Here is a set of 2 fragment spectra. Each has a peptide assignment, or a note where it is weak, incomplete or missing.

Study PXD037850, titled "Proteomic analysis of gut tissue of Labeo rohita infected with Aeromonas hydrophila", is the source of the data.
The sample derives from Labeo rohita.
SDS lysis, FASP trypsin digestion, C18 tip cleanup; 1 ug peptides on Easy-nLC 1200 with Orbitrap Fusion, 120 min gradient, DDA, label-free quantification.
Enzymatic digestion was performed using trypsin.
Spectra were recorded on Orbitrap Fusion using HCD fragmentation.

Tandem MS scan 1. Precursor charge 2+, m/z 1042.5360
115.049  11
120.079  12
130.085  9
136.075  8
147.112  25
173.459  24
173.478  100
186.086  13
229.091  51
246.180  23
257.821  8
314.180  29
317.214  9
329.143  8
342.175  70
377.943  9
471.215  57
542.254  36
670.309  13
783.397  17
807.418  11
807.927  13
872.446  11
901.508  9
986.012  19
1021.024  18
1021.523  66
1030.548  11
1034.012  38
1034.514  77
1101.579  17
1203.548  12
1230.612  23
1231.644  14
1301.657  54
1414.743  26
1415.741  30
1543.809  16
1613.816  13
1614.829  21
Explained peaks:
  147.112 y1 +K
  246.180 y2 +V
  317.214 y3 +A
  901.508 y8
  1030.548 y9 +E
  1101.579 y10 +A
  1230.612 y11 +E
  1301.657 y12 +A
  1414.743 y13 +I
  1613.816 y15 +AQ
  807.418 y15(2+)
  115.049 b1 +(+43.01)-A
  229.091 b2 +N
  342.175 b3 +L
  471.215 b4 +E
  542.254 b5 +A
  670.309 b6 +Q
  783.397 b7 +I
  130.085 y1-NH3
  314.180 a3
  1034.012 p-NH3(2+)
  329.143 int(EAQ)
  807.927 y15(2+) iso1
  1034.514 p-NH3(2+) iso1
  1415.741 y13 iso1
  1614.829 y15 iso1
Sequence: (+43.01)-ANLEAQIAEAEERGELAVK
Conf.: 0.90
Formula: C87H146N26O33; Monoisotopic mass: 2083.0546 Da; Precursor error: +1.4 ppm; Backbone bonds with an ion: 14 of 18; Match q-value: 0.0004

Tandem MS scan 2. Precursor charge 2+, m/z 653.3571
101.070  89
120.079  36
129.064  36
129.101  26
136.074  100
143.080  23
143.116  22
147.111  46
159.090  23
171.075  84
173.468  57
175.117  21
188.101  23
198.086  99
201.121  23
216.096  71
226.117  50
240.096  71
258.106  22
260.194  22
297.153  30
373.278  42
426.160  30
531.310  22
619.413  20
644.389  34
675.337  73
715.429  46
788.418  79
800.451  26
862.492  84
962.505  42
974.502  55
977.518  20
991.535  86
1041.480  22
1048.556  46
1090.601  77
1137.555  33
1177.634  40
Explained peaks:
  147.111 y1 +K
  260.194 y2 +L
  373.278 y3 +L
  619.413 y5 +FV
  862.492 y7 +NE
  991.535 y8 +E
  1090.601 y9 +V
  1177.634 y10 +S
  129.064 b1 +(+57.02)-A
  216.096 b2 +S
  129.101 y1-H2O
  974.502 y8-NH3
  198.086 b2-H2O
  297.153 b3-H2O
  101.070 a1
  188.101 a2
  120.079 F immonium
Sequence: (+57.02)-ASVENEFVLLK
Conf.: 0.80